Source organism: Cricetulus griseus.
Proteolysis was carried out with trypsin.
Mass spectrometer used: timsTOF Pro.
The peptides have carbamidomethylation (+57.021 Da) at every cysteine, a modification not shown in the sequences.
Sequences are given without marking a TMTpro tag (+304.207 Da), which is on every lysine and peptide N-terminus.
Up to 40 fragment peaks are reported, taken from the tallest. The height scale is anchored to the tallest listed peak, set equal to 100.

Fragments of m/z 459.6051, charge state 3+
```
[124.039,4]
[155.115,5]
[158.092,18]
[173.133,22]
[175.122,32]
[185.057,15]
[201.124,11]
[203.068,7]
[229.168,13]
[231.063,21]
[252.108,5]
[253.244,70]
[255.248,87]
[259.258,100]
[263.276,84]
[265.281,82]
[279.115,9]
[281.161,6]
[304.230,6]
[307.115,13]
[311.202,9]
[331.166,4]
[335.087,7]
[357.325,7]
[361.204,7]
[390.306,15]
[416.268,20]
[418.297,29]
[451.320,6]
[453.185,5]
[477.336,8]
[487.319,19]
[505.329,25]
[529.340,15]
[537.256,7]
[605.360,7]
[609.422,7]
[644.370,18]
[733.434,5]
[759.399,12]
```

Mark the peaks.
175.122  y1 +R
416.268  y3 +LQ
529.340  y4 +L
644.370  y5 +D
759.399  y6 +D
418.297  b1 +L
505.329  b2 +S
733.434  b4 +LD
158.092  y1-NH3
487.319  b2-H2O
390.306  a1
477.336  a2

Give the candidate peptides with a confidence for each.
LSLDDLLQR
How sure: confident, 99%